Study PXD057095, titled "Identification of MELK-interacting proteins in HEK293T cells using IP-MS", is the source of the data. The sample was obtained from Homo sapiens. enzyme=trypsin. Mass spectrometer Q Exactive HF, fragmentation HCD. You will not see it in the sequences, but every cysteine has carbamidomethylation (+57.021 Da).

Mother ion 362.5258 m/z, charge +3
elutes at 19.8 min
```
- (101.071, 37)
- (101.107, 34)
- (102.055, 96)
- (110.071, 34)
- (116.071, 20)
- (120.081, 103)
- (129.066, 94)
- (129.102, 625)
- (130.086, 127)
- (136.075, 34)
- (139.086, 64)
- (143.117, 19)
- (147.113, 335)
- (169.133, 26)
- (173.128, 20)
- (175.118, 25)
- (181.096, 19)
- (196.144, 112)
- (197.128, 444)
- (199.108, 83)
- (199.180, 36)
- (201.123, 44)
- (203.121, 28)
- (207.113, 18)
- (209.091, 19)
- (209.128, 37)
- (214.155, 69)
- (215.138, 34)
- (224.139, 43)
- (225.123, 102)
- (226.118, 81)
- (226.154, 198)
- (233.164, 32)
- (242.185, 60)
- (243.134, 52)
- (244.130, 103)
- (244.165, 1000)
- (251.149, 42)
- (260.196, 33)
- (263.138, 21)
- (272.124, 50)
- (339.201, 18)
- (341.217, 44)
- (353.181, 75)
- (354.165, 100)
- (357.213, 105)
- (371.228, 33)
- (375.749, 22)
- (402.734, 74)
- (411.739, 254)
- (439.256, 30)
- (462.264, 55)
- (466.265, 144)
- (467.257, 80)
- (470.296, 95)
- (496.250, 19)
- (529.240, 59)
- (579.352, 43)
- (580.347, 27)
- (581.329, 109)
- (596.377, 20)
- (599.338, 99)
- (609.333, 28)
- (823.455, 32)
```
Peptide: LHYDPAELK
How sure: 0.90
Modified residues: none
Mass error: +0.2 ppm
From protein: Phosphorylase b kinase regulatory subunit alpha, liver isoform (PHKA2, P46019)
Organism: Homo sapiens
Observed mass: 1084.556 Da
Residues whose order the peaks leave open: L1-H2, Y3-D4, P5-E7
Identified fragments:
* 101.107 = imm(K)
* 102.055 = imm(E)
* 110.071 = imm(H)
* 129.102 = y1-H2O
* 130.086 = y1-NH3
* 136.075 = imm(Y)
* 147.113 = y1
* 242.185 = y2-H2O
* 251.149 = b2
* 260.196 = y2
* 371.228 = y3-H2O
* 529.240 = b4